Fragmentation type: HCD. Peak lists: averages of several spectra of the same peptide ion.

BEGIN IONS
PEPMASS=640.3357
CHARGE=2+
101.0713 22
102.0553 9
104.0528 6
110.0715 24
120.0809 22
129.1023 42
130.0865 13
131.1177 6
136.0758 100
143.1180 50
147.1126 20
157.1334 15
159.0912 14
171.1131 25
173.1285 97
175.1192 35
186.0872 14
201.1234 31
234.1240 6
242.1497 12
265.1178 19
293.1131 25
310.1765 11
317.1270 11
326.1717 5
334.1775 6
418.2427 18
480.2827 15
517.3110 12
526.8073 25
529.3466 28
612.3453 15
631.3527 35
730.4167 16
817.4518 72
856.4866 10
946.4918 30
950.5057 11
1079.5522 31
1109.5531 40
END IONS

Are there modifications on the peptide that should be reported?
No, nothing to report.

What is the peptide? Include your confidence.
{"AVYESVNVATAR": "very high"}

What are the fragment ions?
[(102.0553, "imm E"), (136.0758, "imm Y"), (143.1180, "a_2"), (171.1131, "b_2"), (175.1192, "y_1"), (265.1178, "internal-YE-CO"), (293.1131, "internal-YE"), (334.1775, "b_3"), (418.2427, "y_4"), (517.3110, "y_5"), (631.3527, "y_6"), (730.4167, "y_7"), (817.4518, "y_8"), (946.4918, "y_9"), (1109.5531, "y_10")]